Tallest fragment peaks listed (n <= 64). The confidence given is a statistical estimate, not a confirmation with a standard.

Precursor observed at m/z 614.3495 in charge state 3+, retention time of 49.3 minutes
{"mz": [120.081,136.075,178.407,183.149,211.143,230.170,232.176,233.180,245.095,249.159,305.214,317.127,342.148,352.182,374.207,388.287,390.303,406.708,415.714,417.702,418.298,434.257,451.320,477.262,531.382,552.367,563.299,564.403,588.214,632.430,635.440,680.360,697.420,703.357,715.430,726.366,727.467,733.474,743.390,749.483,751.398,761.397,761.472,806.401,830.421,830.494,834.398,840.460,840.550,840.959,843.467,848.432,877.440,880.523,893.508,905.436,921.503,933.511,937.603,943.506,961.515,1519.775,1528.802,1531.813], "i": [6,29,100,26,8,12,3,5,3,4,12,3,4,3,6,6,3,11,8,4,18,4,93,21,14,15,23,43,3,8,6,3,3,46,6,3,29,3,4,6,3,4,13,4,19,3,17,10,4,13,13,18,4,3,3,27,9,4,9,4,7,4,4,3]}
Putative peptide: (tmtpro)-EEPTSIMNAIK(tmtpro), 0.99
Theoretical neutral mass: 1840.0261 Da
Matched intensity: 31%
Bonds covered: 9 of 10
Species: Homo sapiens
Explained peaks:
y_1: 451.320
y_2: 564.403
b_2: 563.299
b_5-18: 830.421
b_5: 848.432
whole tag: 305.214
b_6: 961.515
y_4: 749.483
y_3: 635.440
b_1: 434.257
b_6-18: 943.506
b_4-18: 743.390
b_4: 761.397
y_5: 880.523
int MNA: 317.127

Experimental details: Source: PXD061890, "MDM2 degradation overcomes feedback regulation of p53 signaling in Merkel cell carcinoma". Taxon: Homo sapiens. Protease: trypsin. Spectra from Orbitrap Fusion Lumos, fragmentation method HCD.